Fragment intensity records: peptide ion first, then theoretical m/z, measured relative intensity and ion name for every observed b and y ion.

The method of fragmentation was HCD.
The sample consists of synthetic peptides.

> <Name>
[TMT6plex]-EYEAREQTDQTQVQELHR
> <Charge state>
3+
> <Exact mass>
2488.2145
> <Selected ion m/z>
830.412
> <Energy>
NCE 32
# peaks
175.119: 44 = y1
312.178: 6 = y2
359.213: 7 = b1
425.262: 13 = y3
439.732: 4 = b5^2
504.253: 5 = b6^2
522.276: 4 = b2
554.305: 3 = y4
568.283: 3 = b7^2
618.807: 3 = b8^2
627.315: 2 = y10^2
651.319: 25 = b3
676.320: 100 = b9^2
682.363: 10 = y5
722.356: 7 = b4
740.349: 6 = b10^2
781.432: 11 = y6
806.390: 3 = y13^2
854.902: 12 = b12^2
904.437: 7 = b13^2
909.490: 7 = y7
919.959: 32 = y15^2
968.466: 10 = b14^2
984.480: 4 = y16^2
1010.538: 9 = y8
1032.987: 32 = b15^2
1066.012: 8 = y17^2
1089.529: 14 = b16^2
1135.558: 3 = b7
1138.596: 47 = y9
1158.059: 20 = b17^2
1253.623: 6 = y10

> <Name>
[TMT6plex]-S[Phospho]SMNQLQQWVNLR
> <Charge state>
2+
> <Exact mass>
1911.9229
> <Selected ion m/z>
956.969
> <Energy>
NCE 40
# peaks
175.119: 100 = y1
288.203: 27 = y2
397.169: 30 = b1
402.246: 36 = y3
501.314: 26 = y4
615.241: 6 = b3
687.394: 32 = y5
729.284: 11 = b4
815.452: 29 = y6
857.343: 18 = b5
943.511: 35 = y7
970.427: 8 = b6
1056.595: 31 = y8
1098.485: 7 = b7
1184.653: 13 = y9
1298.696: 16 = y10
1429.737: 11 = y11
1516.769: 18 = y12

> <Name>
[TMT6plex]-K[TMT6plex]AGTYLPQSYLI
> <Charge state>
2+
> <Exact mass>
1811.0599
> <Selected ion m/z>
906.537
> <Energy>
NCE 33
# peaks
245.186: 13 = y2
546.845: 100 = b6^2
587.428: 9 = b1
595.371: 8 = b7^2
658.465: 4 = b2
659.400: 70 = b8^2
702.916: 93 = b9^2
715.487: 2 = b3
720.393: 22 = y6
784.448: 42 = b10^2
816.534: 8 = b4
833.477: 2 = y7
840.990: 34 = b11^2
979.598: 35 = b5
1092.682: 80 = b6
1317.793: 7 = b8
1404.825: 4 = b9

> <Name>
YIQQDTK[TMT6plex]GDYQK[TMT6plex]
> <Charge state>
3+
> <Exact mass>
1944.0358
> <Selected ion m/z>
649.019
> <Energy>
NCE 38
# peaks
277.155: 4 = b2
376.276: 14 = y1
504.334: 8 = y2
598.856: 9 = y6^2
649.379: 100 = y7^2
667.398: 13 = y3
706.893: 20 = y8^2
770.922: 19 = y9^2
834.951: 14 = y10^2
839.446: 12 = y5

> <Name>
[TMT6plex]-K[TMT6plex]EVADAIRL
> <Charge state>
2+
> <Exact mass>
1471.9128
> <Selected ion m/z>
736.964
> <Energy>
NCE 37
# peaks
288.203: 6 = y2
443.792: 3 = b4^2
472.324: 100 = y4
501.305: 50 = b5^2
536.824: 38 = b6^2
587.428: 12 = b1
593.366: 21 = b7^2
658.388: 12 = y6
671.416: 32 = b8^2
716.471: 15 = b2
757.457: 12 = y7
815.539: 6 = b3
1001.603: 68 = b5
1072.640: 9 = b6
1185.724: 9 = b7

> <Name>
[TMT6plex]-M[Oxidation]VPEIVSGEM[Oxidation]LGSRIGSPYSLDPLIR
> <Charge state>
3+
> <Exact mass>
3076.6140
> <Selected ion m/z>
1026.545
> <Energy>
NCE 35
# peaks
175.119: 9 = y1
377.206: 9 = b1
476.274: 7 = b2
498.340: 100 = y4
702.369: 2 = b4
815.453: 2 = b5
872.491: 1 = y16^2
914.522: 4 = b6
976.546: 2 = y8
1073.599: 3 = y9
1160.631: 1 = y10
1187.618: 2 = b9
1188.633: 2 = y22^2
1217.652: 4 = y11
1290.648: 6 = b22^2
1301.681: 5 = y24^2
1330.737: 2 = y12